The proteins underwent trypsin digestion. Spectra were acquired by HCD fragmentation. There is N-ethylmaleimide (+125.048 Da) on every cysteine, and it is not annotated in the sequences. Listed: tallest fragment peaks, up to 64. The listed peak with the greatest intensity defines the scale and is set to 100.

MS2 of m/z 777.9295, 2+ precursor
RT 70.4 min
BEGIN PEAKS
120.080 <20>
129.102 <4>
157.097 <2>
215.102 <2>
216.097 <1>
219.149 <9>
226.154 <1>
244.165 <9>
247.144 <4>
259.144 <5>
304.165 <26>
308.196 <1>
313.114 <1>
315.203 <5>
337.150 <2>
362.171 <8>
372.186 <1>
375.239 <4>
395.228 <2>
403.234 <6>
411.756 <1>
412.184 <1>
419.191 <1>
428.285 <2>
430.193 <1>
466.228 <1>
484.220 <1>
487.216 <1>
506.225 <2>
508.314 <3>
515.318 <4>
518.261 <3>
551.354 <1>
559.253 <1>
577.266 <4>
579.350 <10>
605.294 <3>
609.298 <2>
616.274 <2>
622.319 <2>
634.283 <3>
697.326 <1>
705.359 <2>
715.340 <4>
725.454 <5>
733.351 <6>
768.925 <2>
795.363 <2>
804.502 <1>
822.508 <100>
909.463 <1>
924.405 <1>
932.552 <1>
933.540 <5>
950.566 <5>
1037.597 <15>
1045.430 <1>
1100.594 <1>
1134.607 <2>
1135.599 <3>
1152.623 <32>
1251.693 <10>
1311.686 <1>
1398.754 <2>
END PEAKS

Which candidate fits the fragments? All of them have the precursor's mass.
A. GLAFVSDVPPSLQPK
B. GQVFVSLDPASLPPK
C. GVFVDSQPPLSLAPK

Final answer: C, GVFVDSQPPLSLAPK. Number of matched b and y ions: 2 for A, 2 for B and 19 for C.

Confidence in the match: near certain
Marked peaks:
m/z 120.08: F immonium
m/z 129.10: a2+
m/z 157.10: b2+
m/z 215.10: internal VD
m/z 216.10: internal SQ
m/z 219.15: internal VF-CO
m/z 226.15: y2-H2O+
m/z 244.17: y2+
m/z 247.14: internal VF
m/z 304.17: b3+
m/z 308.20: internal PPL
m/z 315.20: y3+
m/z 362.17: internal FVD
m/z 375.24: a4+
m/z 395.23: internal PPLS
m/z 403.23: b4+
m/z 411.76: y8++
m/z 428.29: y4+
m/z 430.19: internal VDSQ
m/z 508.31: internal PPLSL
m/z 515.32: y5+
m/z 518.26: b5+
m/z 579.35: internal PPLSLA
m/z 605.29: b6+
m/z 705.36: a7+
m/z 715.34: b7-H2O+
m/z 725.45: y7+
m/z 733.35: b7+
m/z 768.93: p-H2O++
m/z 804.50: y8-H2O+
m/z 822.51: y8+
m/z 932.55: y9-H2O+
m/z 933.54: y9-NH3+
m/z 950.57: y9+
m/z 1037.60: y10+
m/z 1134.61: y11-H2O+
m/z 1135.60: y11-NH3+
m/z 1152.62: y11+
m/z 1251.69: y12+
m/z 1311.69: b13+
m/z 1398.75: y13+